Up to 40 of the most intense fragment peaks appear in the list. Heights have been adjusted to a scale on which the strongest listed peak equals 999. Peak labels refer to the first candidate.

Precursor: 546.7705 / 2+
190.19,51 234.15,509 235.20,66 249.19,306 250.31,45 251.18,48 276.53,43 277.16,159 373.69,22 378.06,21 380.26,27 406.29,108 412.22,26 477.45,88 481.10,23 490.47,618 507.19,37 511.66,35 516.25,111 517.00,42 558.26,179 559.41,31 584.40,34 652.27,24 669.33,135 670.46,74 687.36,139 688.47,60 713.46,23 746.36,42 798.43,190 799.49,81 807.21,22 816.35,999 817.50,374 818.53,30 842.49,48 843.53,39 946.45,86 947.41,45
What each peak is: 249.19 -> a2, 277.16 -> b2, 406.29 -> b3, 477.45 -> y8^2, 558.26 -> y5, 559.41 -> y5 13C, 669.33 -> y6-18, 670.46 -> y6-18 13C, 687.36 -> y6, 688.47 -> y6 13C, 746.36 -> b6, 798.43 -> y7-18, 799.49 -> y7-18 13C, 816.35 -> y7, 946.45 -> b8, 947.41 -> b8 13C
Leading candidate: [+26.0157]-IHEEPNAEK [85%]
Monoisotopic mass: 1091.5247 Da | Share of listed intensity explained: 54% | Backbone bonds with an ion: 6 of 8 | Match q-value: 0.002 | Protein match: Ribonuclease R (rnr, O32231) | Protein's organism: Bacillus subtilis

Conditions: The sample originates from Bacillus subtilis subsp. subtilis str. 168. Recorded for this sample: strain: 168; material: cells; medium: LB; extract: anti-FLAG affinity pull-down, in-gel tryptic digest. The digestion used trypsin. For these measurements the instrument was Q Exactive Plus. MS2 resolution: low (0.5 m/z tolerance).